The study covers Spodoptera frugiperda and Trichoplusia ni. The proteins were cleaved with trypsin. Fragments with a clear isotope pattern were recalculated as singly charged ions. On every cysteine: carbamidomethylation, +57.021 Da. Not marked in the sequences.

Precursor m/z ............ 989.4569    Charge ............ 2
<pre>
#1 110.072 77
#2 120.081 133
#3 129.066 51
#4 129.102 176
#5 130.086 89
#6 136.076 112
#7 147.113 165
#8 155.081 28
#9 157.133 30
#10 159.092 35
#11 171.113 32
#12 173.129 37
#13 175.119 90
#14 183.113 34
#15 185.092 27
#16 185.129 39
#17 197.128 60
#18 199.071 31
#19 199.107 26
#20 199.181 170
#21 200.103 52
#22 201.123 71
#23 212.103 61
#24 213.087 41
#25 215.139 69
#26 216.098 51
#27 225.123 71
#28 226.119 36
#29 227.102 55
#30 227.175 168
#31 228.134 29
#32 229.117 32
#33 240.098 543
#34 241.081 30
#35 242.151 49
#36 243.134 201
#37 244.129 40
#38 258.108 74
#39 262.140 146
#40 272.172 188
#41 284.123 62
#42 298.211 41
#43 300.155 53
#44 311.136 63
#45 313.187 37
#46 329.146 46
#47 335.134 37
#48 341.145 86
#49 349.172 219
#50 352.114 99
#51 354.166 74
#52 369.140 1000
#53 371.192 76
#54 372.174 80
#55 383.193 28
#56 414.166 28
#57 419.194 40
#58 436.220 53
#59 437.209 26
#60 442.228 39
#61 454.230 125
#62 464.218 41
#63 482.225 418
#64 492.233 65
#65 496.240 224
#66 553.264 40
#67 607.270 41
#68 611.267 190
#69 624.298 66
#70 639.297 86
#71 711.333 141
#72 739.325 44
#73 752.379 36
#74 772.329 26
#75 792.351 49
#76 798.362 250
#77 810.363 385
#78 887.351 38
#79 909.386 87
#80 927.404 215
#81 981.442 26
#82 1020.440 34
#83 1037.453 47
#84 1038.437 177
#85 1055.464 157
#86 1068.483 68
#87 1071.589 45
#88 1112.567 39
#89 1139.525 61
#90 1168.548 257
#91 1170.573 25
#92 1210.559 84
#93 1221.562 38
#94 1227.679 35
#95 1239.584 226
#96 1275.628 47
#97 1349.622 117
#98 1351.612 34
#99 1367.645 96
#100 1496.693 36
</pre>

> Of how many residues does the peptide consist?
Length: 17 residues.

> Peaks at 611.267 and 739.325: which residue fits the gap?
The difference is 128.058, which corresponds to glutamine (Q), residue mass 128.059.

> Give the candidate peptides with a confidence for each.
[Gln->pyro-Glu]-QQELEQALQESSQFSDK
Conf.: near certain
Other candidates: nothing close

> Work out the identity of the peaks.
369.140,b3
240.098,b2
482.225,b4
810.363,b7
1168.548,y10
798.362,y7
1239.584,y11
496.240,y4
349.172,y3
927.404,y8
243.134,int. EL
611.267,b5
1038.437,y9-NH3
129.102,y1-H2O
147.113,y1
1055.464,y9
262.140,y2
711.333,y6
120.081,imm(F)
454.230,a4
1349.622,y12-H2O
352.114,b3-NH3
1367.645,y12
130.086,y1-NH3
909.386,y8-H2O
341.145,a3
372.174,int. ELE
371.192,int. QEL
258.108,int. QE
354.166,int. ELE-H2O
225.123,int. EL-H2O
215.139,int. EL-CO
624.298,y5
311.136,int. EQA-H2O
212.103,a2
200.103,int. QA
216.098,int. SQ
242.151,int. LQ
792.351,b7-H2O
1037.453,y9-H2O
329.146,int. EQA
739.325,b6
607.270,y5-NH3
464.218,b4-H2O
244.129,y2-H2O
185.129,int. AL
442.228,int. LEQA
313.187,int. QAL
1496.693,y13
157.133,int. AL-CO

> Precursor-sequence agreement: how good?
Error +1.5 ppm vs. calculated m/z 989.4554.

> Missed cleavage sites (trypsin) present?
None were missed.